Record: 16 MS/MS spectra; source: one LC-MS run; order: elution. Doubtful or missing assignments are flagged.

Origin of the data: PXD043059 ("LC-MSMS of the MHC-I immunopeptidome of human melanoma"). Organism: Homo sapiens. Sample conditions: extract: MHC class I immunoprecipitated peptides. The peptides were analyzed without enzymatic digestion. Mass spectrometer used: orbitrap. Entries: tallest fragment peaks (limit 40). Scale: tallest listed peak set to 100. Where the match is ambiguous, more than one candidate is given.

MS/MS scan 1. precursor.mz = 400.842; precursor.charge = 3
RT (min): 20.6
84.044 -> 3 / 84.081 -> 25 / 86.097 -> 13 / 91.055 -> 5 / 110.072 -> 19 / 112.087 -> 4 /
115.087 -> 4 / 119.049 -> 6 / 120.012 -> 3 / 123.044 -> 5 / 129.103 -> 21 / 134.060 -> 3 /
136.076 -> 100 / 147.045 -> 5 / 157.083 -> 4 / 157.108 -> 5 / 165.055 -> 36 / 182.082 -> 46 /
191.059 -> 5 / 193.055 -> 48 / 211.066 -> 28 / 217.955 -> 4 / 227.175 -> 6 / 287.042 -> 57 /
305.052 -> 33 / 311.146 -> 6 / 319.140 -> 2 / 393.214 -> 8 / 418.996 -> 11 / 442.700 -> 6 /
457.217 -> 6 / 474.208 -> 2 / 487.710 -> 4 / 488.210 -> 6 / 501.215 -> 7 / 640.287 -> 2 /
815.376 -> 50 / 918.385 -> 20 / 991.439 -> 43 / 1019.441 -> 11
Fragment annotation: 182.082 -> y(1) +Y | 457.217 -> b(4) | 815.376 -> b(7) +RSD | 918.385 -> b(8) +C | 1019.441 -> b(9) +T | 501.215 -> b(9)-H2O(2+) | 991.439 -> a(9) | 84.044 -> immonium Q-NH3 | 112.087 -> immonium R-NH3 | 136.076 -> immonium Y
Leading candidate: RQGDRSDCTY (0.85)
Molecular formula: C46H73N17O19S | Calculated mass: 1199.4989 Da | Intensity explained: 43% | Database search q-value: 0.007 | Source protein: Patatin-like phospholipase domain-containing protein 6 (PNPLA6, Q8IY17)

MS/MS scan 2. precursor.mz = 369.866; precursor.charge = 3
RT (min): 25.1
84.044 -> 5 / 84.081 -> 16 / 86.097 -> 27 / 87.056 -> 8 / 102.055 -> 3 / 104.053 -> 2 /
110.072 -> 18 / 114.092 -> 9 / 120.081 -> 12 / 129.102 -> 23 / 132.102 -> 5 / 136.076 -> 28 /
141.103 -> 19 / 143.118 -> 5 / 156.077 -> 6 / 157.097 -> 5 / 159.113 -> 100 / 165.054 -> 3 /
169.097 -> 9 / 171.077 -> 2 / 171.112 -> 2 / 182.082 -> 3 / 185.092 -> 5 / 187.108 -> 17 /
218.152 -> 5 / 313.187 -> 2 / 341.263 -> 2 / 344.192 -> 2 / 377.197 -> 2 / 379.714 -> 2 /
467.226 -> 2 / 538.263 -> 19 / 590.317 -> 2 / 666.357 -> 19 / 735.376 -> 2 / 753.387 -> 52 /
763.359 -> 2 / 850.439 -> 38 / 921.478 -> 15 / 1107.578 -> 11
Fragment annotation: 182.082 -> y(1) +Y | 467.226 -> y(3) +RE | 538.263 -> y(4) +A | 666.357 -> y(5) +K | 753.387 -> y(6) +S | 377.197 -> y(6)(2+) | 850.439 -> y(7) +P | 921.478 -> y(8) +A | 187.108 -> b(2) +SV | 735.376 -> y(6)-H2O | 169.097 -> b(2)-H2O | 159.113 -> a(2) | 1107.578 -> precursor | 143.118 -> internal VA-CO | 157.097 -> internal PS-CO | 171.112 -> internal VA | 185.092 -> internal PS | 313.187 -> internal PSK | 84.044 -> immonium E-H2O | 84.081 -> immonium K-NH3 | 102.055 -> immonium E | 136.076 -> immonium Y
Leading candidate: SVAPSKAREY (0.99)
Molecular formula: C48H78N14O16 | Calculated mass: 1106.5720 Da | Intensity explained: 71% | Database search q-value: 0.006 | Source protein: MICOS complex subunit MIC13 (MICOS13, Q5XKP0)

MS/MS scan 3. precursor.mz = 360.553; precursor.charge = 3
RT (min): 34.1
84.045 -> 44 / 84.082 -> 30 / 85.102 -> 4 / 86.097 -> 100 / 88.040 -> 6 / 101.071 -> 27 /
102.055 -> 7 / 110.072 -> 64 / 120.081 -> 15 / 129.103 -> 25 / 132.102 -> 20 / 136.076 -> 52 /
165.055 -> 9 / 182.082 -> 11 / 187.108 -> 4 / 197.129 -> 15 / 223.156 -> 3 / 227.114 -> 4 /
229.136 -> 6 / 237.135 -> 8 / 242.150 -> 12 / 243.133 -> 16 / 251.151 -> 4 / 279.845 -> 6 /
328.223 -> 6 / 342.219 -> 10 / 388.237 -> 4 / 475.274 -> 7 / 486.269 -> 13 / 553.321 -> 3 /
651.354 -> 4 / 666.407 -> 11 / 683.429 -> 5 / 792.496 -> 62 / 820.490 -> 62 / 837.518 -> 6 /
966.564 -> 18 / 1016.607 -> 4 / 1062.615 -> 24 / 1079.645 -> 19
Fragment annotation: 132.102 -> y(1) +L | 229.136 -> b(4)(2+) | 683.429 -> b(6) +LL | 342.219 -> b(6)(2+) | 820.490 -> b(7) +H | 242.150 -> y(2)-H2O | 243.133 -> y(2)-NH3 | 227.114 -> b(2)-NH3 | 553.321 -> b(5)-NH3 | 666.407 -> b(6)-NH3 | 792.496 -> a(7) | 1079.645 -> precursor | 223.156 -> internal LH-CO | 251.151 -> internal LH | 84.045 -> immonium Q-NH3 | 86.097 -> immonium L/I | 101.071 -> immonium Q | 110.072 -> immonium H
Leading candidate: SRGRLLHQL (0.95)
Molecular formula: C46H82N18O12 | Calculated mass: 1078.6360 Da | Intensity explained: 63% | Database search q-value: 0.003 | Source protein: Retinaldehyde dehydrogenase 3 (ALDH1A3, P47895)

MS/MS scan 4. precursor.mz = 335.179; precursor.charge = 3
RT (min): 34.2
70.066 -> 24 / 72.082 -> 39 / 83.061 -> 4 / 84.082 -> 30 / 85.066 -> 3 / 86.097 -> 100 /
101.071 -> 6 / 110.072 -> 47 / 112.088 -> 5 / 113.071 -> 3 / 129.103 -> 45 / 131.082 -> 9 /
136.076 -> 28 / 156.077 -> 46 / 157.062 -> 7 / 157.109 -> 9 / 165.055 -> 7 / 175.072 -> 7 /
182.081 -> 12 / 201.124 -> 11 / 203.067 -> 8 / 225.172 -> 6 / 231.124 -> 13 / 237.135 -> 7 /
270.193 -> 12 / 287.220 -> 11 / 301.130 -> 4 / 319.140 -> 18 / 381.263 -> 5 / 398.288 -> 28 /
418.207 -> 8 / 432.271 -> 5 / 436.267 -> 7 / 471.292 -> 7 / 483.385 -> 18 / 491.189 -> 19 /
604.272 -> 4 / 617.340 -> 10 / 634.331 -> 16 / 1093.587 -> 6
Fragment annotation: none made
Leading candidate: unassigned

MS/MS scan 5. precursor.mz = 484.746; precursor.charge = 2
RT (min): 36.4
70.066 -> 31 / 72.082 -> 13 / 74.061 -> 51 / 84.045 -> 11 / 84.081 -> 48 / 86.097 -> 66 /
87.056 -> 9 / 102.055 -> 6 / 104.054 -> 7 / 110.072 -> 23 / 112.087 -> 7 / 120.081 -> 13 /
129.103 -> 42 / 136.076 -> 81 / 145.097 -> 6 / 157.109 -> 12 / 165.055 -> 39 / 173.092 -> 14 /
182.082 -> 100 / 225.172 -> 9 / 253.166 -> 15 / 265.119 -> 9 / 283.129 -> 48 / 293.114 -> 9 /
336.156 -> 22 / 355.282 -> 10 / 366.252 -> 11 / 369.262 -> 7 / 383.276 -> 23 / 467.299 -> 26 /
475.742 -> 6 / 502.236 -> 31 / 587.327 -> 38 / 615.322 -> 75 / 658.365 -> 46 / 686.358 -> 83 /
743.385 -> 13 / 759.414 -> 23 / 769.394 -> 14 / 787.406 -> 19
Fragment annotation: 182.082 -> y(1) +Y | 283.129 -> y(2) +T | 502.236 -> b(5) | 615.322 -> b(6) +L | 686.358 -> b(7) +A | 787.406 -> b(8) +T | 265.119 -> y(2)-H2O | 336.156 -> y(3)-H2O | 769.394 -> b(8)-H2O | 587.327 -> a(6) | 658.365 -> a(7) | 759.414 -> a(8) | 475.742 -> precursor-H2O(2+) | 145.097 -> internal AT-CO | 173.092 -> internal AT | 74.061 -> immonium T | 86.097 -> immonium L/I | 87.056 -> immonium N | 112.087 -> immonium R-NH3 | 136.076 -> immonium Y
Leading candidate: RSNSGLATY (0.90)
Molecular formula: C40H65N13O15 | Calculated mass: 967.4723 Da | Intensity explained: 67% | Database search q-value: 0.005 | Source protein: Neurofibromin (NF1, P21359)

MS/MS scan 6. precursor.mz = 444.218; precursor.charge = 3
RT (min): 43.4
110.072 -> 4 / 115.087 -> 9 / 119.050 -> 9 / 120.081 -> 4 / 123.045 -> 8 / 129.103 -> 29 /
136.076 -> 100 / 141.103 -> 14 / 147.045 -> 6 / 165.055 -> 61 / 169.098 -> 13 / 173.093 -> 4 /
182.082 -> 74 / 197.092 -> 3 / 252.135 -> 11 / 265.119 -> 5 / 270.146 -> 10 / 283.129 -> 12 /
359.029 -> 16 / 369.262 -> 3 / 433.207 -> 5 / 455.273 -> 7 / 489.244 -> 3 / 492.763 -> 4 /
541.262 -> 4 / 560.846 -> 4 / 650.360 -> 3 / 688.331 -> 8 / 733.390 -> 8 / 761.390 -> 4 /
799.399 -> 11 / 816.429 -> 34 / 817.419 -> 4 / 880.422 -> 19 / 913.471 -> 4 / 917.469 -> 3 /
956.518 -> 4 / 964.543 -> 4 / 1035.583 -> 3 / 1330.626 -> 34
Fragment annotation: 182.082 -> y(1) +Y | 283.129 -> y(2) +T | 733.390 -> b(6) | 880.422 -> b(7) +M[Oxidation] | 489.244 -> b(8)(2+) +P | 265.119 -> y(2)-H2O | 433.207 -> y(4)-H2O | 816.429 -> b(7)-CH4SO | 141.103 -> internal PA-CO | 169.098 -> internal PA | 173.093 -> internal AT | 252.135 -> internal PAT-H2O | 270.146 -> internal PAT | 120.081 -> immonium F | 136.076 -> immonium Y
Leading candidate: KFKDDVM[Oxidation]PATY (0.99)
Molecular formula: C60H91N13O19S | Calculated mass: 1329.6275 Da | Intensity explained: 56% | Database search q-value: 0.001 | Source protein: Transmembrane 9 superfamily member 3 (TM9SF3, Q9HD45)

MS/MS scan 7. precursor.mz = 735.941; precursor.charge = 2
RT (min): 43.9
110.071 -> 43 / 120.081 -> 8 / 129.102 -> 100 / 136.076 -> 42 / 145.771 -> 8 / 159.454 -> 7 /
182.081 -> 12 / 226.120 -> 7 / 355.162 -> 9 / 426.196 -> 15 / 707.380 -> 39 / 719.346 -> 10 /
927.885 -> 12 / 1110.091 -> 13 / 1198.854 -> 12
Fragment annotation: none made
Leading candidate: none found

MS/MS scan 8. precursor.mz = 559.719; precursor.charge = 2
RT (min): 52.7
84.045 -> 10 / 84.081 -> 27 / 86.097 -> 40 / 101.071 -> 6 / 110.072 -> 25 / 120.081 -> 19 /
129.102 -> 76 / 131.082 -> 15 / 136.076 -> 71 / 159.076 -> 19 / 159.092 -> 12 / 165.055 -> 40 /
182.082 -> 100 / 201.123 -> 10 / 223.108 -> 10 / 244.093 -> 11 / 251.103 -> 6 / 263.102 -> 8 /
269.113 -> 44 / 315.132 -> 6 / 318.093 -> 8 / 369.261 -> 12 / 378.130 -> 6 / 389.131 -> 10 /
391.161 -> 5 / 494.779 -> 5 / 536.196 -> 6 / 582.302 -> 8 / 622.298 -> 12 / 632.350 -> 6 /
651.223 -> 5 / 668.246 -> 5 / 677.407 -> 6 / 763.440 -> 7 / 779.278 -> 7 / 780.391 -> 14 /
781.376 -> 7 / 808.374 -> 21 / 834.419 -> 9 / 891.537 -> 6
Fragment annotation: 182.082 -> y(1) +Y | 269.113 -> y(2) +S | 159.076 -> b(2) +AS | 389.131 -> b(4) +DD | 536.196 -> b(5) +F | 651.223 -> b(6) +D | 779.278 -> b(7) +Q | 251.103 -> y(2)-H2O | 131.082 -> a(2) | 244.093 -> internal DQ | 263.102 -> internal DF | 315.132 -> internal DQA | 318.093 -> internal SDD | 378.130 -> internal DDF | 391.161 -> internal FDQ | 84.045 -> immonium Q-NH3 | 101.071 -> immonium Q | 120.081 -> immonium F | 136.076 -> immonium Y
Leading candidate: ASDDFDQASY (0.99)
Molecular formula: C47H63N11O21 | Calculated mass: 1117.4200 Da | Intensity explained: 50% | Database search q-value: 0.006 | Source protein: Pleckstrin homology-like domain family B member 2 (PHLDB2, Q86SQ0)

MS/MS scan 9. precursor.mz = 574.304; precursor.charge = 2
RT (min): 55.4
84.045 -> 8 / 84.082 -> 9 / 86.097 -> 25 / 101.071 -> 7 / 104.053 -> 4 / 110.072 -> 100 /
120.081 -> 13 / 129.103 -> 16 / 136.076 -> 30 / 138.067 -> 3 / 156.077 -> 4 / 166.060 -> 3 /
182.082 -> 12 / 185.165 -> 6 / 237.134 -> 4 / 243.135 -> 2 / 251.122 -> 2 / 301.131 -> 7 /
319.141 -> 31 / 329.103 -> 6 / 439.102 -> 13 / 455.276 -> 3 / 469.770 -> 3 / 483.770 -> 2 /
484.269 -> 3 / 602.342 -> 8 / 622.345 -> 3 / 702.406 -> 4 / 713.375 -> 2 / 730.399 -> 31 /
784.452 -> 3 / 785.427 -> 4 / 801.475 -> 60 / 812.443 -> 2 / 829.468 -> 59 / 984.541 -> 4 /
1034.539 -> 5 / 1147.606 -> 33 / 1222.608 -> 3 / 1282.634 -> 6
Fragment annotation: none made
Leading candidate: unidentified

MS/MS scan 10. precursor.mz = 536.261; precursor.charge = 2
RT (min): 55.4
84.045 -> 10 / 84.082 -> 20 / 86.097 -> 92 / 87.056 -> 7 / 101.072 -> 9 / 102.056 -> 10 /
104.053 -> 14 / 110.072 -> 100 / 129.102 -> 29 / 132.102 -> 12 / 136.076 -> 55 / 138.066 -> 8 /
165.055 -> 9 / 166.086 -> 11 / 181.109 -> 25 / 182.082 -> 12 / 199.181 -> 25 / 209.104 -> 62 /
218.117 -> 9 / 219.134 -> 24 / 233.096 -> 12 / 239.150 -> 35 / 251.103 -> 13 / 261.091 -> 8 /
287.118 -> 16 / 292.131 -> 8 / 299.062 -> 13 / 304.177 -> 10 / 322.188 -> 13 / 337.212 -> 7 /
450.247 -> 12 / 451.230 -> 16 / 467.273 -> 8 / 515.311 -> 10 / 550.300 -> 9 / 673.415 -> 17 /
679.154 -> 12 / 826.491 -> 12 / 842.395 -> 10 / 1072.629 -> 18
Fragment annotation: none made
Leading candidate: no peptide assigned

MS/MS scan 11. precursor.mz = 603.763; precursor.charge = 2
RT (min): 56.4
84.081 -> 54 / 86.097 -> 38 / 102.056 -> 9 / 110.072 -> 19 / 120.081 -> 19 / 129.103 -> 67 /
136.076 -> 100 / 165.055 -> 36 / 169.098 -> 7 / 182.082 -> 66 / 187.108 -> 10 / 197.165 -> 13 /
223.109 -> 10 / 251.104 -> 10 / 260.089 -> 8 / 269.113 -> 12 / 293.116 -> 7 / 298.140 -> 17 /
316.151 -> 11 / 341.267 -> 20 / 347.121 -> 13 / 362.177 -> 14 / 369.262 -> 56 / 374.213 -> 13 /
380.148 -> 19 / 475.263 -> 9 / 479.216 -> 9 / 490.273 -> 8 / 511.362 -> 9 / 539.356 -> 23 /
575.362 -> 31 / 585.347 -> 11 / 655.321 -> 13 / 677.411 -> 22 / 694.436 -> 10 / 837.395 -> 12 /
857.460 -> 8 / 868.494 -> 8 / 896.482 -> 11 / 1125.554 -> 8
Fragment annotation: 182.082 -> y(1) +Y | 269.113 -> y(2) +S | 187.108 -> b(2) +VS | 316.151 -> b(3) +E | 479.216 -> b(4) +Y | 251.104 -> y(2)-H2O | 169.098 -> b(2)-H2O | 298.140 -> b(3)-H2O | 260.089 -> internal SDG | 347.121 -> internal SSDG | 380.148 -> internal SEY | 86.097 -> immonium L/I | 102.056 -> immonium E | 136.076 -> immonium Y
Leading candidate: VSEYISSDGSY (0.95)
Molecular formula: C52H75N11O22 | Calculated mass: 1205.5088 Da | Intensity explained: 39% | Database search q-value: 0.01 | Source protein: Zinc finger protein 12 (ZNF12, P17014)

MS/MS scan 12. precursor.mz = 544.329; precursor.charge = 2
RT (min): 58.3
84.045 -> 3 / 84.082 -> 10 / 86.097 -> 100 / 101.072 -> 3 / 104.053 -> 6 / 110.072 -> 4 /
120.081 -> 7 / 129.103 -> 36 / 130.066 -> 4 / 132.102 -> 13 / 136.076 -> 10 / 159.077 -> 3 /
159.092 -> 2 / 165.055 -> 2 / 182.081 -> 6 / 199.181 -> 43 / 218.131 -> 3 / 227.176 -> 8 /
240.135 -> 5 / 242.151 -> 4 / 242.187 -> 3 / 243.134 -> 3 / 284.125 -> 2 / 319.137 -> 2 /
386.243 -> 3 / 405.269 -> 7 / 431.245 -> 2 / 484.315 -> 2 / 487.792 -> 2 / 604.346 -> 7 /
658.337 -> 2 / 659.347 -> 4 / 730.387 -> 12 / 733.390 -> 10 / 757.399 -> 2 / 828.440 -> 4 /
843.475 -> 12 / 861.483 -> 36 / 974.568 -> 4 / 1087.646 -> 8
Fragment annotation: 132.102 -> y(1) +L | 604.346 -> y(5) | 733.390 -> y(6) +E | 861.483 -> y(7) +K | 431.245 -> y(7)(2+) | 974.568 -> y(8) +L | 487.792 -> y(8)(2+) | 227.176 -> b(2) +IL | 484.315 -> b(4) +KE | 843.475 -> y(7)-H2O | 199.181 -> a(2) | 1087.646 -> precursor | 159.077 -> internal SA | 242.187 -> internal LK | 386.243 -> internal KEK | 84.045 -> immonium E-H2O | 84.082 -> immonium K-NH3 | 86.097 -> immonium L/I | 159.092 -> immonium W
Leading candidate: ILKEKWSAL (0.85)
Molecular formula: C52H86N12O13 | Calculated mass: 1086.6437 Da | Intensity explained: 68% | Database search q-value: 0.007 | Source protein: Ubiquitin-conjugating enzyme E2 C (UBE2C, O00762)

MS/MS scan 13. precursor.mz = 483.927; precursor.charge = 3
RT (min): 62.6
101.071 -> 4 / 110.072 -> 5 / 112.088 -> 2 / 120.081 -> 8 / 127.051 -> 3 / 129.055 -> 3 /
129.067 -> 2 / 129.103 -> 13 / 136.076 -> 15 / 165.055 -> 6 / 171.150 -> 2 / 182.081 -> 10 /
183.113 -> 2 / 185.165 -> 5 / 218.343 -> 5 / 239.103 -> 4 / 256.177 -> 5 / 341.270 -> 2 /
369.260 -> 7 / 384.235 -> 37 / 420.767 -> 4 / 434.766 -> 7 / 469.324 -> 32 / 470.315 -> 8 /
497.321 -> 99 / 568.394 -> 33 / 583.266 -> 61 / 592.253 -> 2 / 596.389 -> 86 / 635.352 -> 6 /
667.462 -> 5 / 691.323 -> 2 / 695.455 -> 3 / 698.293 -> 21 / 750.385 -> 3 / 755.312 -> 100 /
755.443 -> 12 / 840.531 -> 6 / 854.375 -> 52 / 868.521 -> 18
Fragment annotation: 182.081 -> y(1) +Y | 239.103 -> y(2) +G | 583.266 -> y(5) +GRM | 698.293 -> y(6) +D | 755.312 -> y(7) +G | 854.375 -> y(8) +V | 256.177 -> b(2) +RV | 384.235 -> b(3) +Q | 497.321 -> b(4) +L | 596.389 -> b(5) +V | 695.455 -> b(6) +V | 469.324 -> a(4) | 568.394 -> a(5) | 667.462 -> a(6) | 101.071 -> immonium Q | 112.088 -> immonium R-NH3 | 136.076 -> immonium Y
Leading candidate: RVQLVVGDGRMGY (0.99)
Molecular formula: C62H104N20O18S | Calculated mass: 1448.7558 Da | Intensity explained: 81% | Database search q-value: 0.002 | Source protein: Protein-L-isoaspartate(D-aspartate) O-methyltransferase (PCMT1, P22061)

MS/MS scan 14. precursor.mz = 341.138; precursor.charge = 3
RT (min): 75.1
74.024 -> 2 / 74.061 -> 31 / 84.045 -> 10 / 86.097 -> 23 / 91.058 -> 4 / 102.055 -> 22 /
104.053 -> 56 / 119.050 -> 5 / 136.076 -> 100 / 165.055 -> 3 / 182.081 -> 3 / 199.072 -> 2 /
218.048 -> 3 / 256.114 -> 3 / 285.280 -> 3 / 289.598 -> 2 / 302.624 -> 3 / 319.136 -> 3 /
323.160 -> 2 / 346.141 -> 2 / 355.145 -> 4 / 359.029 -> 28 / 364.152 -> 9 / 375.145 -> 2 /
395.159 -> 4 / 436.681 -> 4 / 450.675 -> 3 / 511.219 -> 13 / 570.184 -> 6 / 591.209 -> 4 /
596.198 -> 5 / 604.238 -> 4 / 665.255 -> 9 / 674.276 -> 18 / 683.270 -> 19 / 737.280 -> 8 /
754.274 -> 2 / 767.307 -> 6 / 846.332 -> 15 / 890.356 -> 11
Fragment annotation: none made
Leading candidate: none found

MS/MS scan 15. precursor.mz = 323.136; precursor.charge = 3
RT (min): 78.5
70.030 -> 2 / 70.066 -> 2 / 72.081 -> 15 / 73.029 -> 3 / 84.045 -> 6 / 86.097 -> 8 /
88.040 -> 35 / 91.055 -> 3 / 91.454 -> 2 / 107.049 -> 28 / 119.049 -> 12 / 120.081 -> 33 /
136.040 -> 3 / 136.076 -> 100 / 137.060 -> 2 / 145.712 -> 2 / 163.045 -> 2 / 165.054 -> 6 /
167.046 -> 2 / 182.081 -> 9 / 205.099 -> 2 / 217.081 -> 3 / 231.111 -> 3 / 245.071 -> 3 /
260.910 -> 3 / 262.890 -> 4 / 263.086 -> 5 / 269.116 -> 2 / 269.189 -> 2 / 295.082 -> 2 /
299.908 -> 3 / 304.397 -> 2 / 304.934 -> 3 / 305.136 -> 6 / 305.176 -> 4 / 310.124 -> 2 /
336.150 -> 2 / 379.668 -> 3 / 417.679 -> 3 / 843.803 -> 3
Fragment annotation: none made
Leading candidate: none found

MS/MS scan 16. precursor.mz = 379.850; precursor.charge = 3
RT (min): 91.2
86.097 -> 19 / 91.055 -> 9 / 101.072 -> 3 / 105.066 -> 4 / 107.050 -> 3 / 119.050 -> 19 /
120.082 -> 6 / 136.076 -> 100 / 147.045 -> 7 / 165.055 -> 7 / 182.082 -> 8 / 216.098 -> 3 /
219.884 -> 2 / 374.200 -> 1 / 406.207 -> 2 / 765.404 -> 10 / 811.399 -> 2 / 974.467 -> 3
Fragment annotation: none made
Leading candidate: unidentified